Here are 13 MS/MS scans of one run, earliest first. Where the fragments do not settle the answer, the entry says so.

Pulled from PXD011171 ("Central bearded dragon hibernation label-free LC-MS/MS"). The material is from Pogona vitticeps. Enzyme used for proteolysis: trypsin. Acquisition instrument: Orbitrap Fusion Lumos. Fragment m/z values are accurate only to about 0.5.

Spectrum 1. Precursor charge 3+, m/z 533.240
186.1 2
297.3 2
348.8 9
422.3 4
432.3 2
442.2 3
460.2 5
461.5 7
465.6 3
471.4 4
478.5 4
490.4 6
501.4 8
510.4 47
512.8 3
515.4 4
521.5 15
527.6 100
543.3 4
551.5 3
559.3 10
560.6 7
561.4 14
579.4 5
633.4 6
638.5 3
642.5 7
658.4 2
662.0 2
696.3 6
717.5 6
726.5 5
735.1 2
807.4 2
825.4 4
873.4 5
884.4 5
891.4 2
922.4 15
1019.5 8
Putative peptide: EGKYTPPEHHC[+57.0215]DK
Estimated probability: 99%
Fragment annotation: 527.6 [precursor-H2O+++], 510.4 [y8++], 922.4 [y7], 559.3 [y4], 348.8 [y5++], 1019.5 [y8], 642.5 [y10++], 696.3 [y5], 460.2 [b4-H2O], 579.4 [b5], 884.4 [b8-H2O], 422.3 [y3], 825.4 [y6], 297.3 [b3-H2O], 735.1 [y12++], 807.4 [y6-H2O], 658.4 [b6-H2O]

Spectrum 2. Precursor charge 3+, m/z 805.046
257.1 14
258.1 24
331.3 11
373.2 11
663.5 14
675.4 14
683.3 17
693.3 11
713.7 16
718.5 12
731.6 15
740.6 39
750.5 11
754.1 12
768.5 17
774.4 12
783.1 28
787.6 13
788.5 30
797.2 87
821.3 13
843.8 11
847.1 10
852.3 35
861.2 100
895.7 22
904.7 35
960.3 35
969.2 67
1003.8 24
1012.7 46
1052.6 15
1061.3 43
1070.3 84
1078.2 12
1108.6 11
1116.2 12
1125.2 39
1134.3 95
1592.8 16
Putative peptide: SLKSKHSPNEEQNIQSESDQQ
Estimated probability: 99%
Fragment annotation: 861.2 [b15++], 1134.3 [b20++], 797.2 [b14++], 1070.3 [b19++], 969.2 [b17++], 1012.7 [b18++], 1061.3 [b19-H2O++], 1125.2 [b20-H2O++], 740.6 [b13++], 904.7 [b16++], 1003.8 [b18-H2O++], 258.1 [y2-NH3], 895.7 [b16-H2O++], 683.3 [b12++], 768.5 [b7], 1592.8 [b14], 731.6 [b13-H2O++], 257.1 [y2-H2O], 663.5 [b6-H2O], 821.3 [y7], 693.3 [y6], 1108.6 [b10], 750.5 [b7-H2O or b20-H2O+++], 373.2 [y3-NH3]

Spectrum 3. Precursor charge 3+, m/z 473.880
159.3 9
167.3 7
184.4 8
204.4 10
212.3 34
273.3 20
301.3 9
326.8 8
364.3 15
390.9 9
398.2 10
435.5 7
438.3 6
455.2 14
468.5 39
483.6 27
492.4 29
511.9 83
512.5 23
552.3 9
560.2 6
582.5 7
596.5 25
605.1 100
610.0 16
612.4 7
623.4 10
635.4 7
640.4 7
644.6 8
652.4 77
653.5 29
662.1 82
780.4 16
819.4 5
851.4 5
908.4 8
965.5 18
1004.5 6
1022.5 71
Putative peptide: PNWGGGAKC[+57.0215]GAC[+57.0215]GK
Estimated probability: 99%
Fragment annotation: 605.1 [y12++], 511.9 [y11++], 662.1 [y13++], 652.4 [y6], 1022.5 [y11], 212.3 [b2], 492.4 [y5], 653.5 [y6 M+1], 483.6 [y10++], 965.5 [y10], 780.4 [y7], 364.3 [y3], 455.2 [b4 or y9++], 623.4 [b7-NH3], 204.4 [y2], 398.2 [b3], 552.3 [b6-NH3], 390.9 [y7++], 159.3 [imm W], 326.8 [y6++], 908.4 [y9], 635.4 [y6-NH3], 640.4 [b7], 435.5 [y4], 438.3 [b4-NH3], 851.4 [y8]

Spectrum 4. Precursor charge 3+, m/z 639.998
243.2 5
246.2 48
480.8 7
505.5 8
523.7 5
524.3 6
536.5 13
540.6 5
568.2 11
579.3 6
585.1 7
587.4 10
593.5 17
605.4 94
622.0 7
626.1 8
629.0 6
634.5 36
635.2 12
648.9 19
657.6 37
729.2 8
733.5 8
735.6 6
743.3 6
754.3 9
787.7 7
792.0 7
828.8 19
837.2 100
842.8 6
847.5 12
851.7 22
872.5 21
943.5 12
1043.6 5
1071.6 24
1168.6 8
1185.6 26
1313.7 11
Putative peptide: SEKERIEAQNKPFDAR
Estimated probability: 99%
Fragment annotation: 837.2 [b14++], 605.4 [y5], 246.2 [y2], 657.6 [b11++], 1185.6 [b10], 1071.6 [b9], 851.7 [y14++], 872.5 [b7 or b15++], 593.5 [b10++], 536.5 [b9++], 847.5 [y7], 943.5 [b8], 568.2 [y14+++], 1313.7 [b11], 587.4 [y5-H2O], 733.5 [y6], 1168.6 [b10-NH3], 787.7 [y13++], 579.3 [y10-H2O++], 743.3 [b6], 1043.6 [a9]

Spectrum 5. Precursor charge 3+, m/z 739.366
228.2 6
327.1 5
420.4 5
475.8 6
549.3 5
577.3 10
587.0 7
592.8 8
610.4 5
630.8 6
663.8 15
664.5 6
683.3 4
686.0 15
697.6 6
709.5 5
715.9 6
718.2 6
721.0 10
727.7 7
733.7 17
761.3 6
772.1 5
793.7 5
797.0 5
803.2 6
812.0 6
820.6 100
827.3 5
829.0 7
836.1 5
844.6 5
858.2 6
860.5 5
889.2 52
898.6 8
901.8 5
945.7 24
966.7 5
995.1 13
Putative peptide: AGVVLHPGDKYEMRQDGTSR
Estimated probability: 90%
Fragment annotation: 820.6 [y14++], 889.2 [y15++], 945.7 [y16++], 733.7 [precursor-H2O+++], 686.0 [y11++], 663.8 [y17+++], 995.1 [y17++], 577.3 [b6], 898.6 [b16++], 475.8 [y8++], 228.2 [b3], 772.1 [y13++], 327.1 [b4], 420.4 [y4]

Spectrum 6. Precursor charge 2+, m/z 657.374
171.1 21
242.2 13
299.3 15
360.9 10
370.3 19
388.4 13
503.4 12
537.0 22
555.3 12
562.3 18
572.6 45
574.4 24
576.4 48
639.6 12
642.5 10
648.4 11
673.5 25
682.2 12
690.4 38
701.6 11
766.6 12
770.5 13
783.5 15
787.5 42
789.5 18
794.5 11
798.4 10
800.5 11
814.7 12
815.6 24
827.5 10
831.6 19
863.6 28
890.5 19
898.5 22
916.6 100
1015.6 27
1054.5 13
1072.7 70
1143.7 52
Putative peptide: GLAGVENVADLKK
Estimated probability: 99%
Fragment annotation: 916.6 [y8], 1072.7 [y10], 1143.7 [y11], 572.6 [y11++], 787.5 [y7], 1015.6 [y9], 673.5 [y6], 574.4 [y5], 898.5 [y8-H2O or a10], 537.0 [y10++], 171.1 [b2], 370.3 [a5 or y3-H2O], 783.5 [a9], 299.3 [b4], 770.5 [y7-NH3], 388.4 [y3], 242.2 [b3], 503.4 [y4], 648.4 [precursor-H2O++], 794.5 [b9-NH3]

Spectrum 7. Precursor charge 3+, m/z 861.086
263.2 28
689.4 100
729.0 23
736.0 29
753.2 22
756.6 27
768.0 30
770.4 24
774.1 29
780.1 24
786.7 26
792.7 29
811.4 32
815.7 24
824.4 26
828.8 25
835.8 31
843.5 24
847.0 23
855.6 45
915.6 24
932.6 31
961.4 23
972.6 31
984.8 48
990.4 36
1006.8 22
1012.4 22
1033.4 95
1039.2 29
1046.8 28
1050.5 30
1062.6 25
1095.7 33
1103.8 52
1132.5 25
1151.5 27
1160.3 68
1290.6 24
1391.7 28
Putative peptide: VYINLDKDTKTGTC[+57.0215]GYC[+57.0215]GLQFK
Estimated probability: 99%
Fragment annotation: 1160.3 [y20++], 1103.8 [y19++], 990.4 [y17++], 811.4 [y14++], 972.6 [y8], 932.6 [y16++], 774.1 [y20+++], 1046.8 [y18++], 263.2 [b2], 1391.7 [y12], 1132.5 [y9], 1062.6 [b9], 1290.6 [y11], 915.6 [y7 or b16++], 961.4 [b8]

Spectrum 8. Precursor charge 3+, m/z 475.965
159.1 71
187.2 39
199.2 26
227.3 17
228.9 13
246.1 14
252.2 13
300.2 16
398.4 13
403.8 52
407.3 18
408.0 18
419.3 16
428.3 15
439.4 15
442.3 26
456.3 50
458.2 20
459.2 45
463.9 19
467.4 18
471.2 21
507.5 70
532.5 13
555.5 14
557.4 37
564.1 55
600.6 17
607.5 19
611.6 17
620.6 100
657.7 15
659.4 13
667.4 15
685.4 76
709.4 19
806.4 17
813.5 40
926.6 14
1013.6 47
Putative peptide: SVLISLKQTPLAR
Estimated probability: 99%
Fragment annotation: 620.6 [y11++], 685.4 [y6], 159.1 [a2], 507.5 [y9++], 564.1 [y10++], 456.3 [y4], 1013.6 [y9], 813.5 [y7], 187.2 [b2], 557.4 [y5], 463.9 [y8++], 407.3 [y7++], 611.6 [y11-H2O++], 300.2 [b3], 667.4 [y6-H2O], 439.4 [y4-NH3], 246.1 [y2], 926.6 [y8], 228.9 [y4++], 398.4 [y7-H2O++]

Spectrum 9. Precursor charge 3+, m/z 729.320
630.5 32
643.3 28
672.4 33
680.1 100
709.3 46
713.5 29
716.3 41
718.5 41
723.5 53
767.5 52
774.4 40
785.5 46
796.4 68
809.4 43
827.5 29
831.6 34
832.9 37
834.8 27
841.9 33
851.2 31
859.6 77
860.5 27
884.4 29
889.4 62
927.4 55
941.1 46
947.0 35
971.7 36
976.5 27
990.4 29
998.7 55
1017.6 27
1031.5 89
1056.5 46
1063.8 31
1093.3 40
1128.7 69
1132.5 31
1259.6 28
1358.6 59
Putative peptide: SM[+15.9949]SSMKESFVEMSSTSVMGK
Estimated probability: 80%
Alternatives: SMSSM[+15.9949]KESFVEMSSTSVMGK, 10%
Fragment annotation for the first candidate: 1031.5 [b9], 796.4 [y8], 889.4 [y16++], 927.4 [y9], 723.5 [precursor-H2O+++], 709.3 [y7], 1056.5 [y10], 630.5 [b11++], 884.4 [b8], 1259.6 [b11], 976.5 [y18++]

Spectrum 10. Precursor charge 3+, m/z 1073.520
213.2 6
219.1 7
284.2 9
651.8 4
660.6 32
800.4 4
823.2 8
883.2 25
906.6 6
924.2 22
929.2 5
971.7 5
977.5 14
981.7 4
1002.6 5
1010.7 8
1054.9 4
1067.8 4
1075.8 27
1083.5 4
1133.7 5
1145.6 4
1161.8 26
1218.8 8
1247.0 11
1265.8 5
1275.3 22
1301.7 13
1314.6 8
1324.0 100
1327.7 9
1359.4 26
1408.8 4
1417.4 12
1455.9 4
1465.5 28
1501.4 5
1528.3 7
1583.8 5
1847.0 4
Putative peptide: SMAPDAPGGLGDMGDTTPVEPPTPEGSPILRR
Estimated probability: 90%
Fragment annotation: 1324.0 [y26++], 660.6 [y12++], 1465.5 [y29++], 1075.8 [y20++], 1161.8 [y22++], 1359.4 [y27++], 883.2 [y26+++], 1275.3 [y25++], 924.2 [y17++], 977.5 [y29+++], 1301.7 [y12-H2O], 1247.0 [y24++], 1314.6 [y26-H2O++], 823.2 [y15++], 219.1 [b2], 906.6 [y27+++], 981.7 [y18++], 1847.0 [y17], 1067.8 [precursor-H2O+++]

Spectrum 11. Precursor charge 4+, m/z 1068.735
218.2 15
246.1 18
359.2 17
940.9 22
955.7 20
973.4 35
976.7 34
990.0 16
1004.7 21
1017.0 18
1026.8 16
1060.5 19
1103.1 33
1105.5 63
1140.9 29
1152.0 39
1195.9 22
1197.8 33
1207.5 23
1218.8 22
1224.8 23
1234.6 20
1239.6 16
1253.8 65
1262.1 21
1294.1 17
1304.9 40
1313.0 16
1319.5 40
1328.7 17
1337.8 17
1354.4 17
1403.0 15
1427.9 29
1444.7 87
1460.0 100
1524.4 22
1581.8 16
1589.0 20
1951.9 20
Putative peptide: NMIENSMFEEEPDVVDLAKEPC[+57.0215]LHPLEPDEAEYEPR
Estimated probability: 90%
Fragment annotation: 1460.0 [y25++], 1444.7 [y12], 1105.5 [y9], 1152.0 [y29+++ or b20-H2O++], 973.4 [y25+++], 976.7 [y16++], 1140.9 [y19++], 1207.5 [b10-H2O], 1524.4 [y26++], 1951.9 [y16], 1589.0 [y27++], 1234.6 [y10], 246.1 [b2], 359.2 [b3], 1581.8 [y13], 218.2 [a2]

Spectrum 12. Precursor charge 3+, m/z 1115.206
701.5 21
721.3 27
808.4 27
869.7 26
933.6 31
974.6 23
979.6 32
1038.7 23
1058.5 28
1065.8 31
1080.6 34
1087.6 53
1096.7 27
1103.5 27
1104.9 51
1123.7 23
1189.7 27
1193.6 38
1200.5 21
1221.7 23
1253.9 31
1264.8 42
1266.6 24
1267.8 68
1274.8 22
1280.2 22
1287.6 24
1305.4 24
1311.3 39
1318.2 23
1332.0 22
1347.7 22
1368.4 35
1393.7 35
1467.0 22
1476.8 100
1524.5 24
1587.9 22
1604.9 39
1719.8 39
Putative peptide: MYPTDDSPPLPPGQKDQPLYEVIQEAMQR
Estimated probability: 90%
Fragment annotation: 1476.8 [y12], 1267.8 [y22++], 1604.9 [y13], 1311.3 [y23++], 1719.8 [y14], 1368.4 [b13 or y24++], 1065.8 [y18++], 1103.5 [y9], 1266.6 [y10], 974.6 [y8], 1587.9 [y13-NH3]

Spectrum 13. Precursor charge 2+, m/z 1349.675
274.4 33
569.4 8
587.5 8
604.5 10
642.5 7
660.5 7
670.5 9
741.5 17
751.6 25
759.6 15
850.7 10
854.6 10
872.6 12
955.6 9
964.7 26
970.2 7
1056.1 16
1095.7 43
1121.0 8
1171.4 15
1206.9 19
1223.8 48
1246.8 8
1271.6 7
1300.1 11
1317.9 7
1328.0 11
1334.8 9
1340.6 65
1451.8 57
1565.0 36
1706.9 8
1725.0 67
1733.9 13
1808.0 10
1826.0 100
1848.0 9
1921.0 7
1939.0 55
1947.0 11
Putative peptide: VGEATETALTC[+57.0215]LVEKMNVFNTDVR with an M+1 precursor
Estimated probability: 90%
Fragment annotation: 1826.0 [y15], 1725.0 [y14], 1340.6 [precursor-H2O++], 1451.8 [y12], 1939.0 [y16], 1223.8 [y10], 1095.7 [y9], 1565.0 [y13], 274.4 [y2], 964.7 [y8], 751.6 [y6], 1206.9 [y21++], 741.5 [b8-H2O], 1056.1 [y18++], 1171.4 [y20++], 759.6 [b8], 1733.9 [b16], 872.6 [b9], 1328.0 [b13-H2O], 1947.0 [b18], 1300.1 [y23++], 850.7 [y7], 604.5 [y5], 1808.0 [y15-H2O], 854.6 [b9-H2O], 1848.0 [b17], 670.5 [b7-H2O], 955.6 [b10-H2O], 1334.8 [y11-H2O], 1121.0 [y19++], 1706.9 [y14-H2O], 569.4 [b6-H2O], 1246.8 [b12], 1271.6 [y22++], 970.2 [y16++], 660.5 [a7], 1921.0 [y16-H2O], 1317.9 [a13]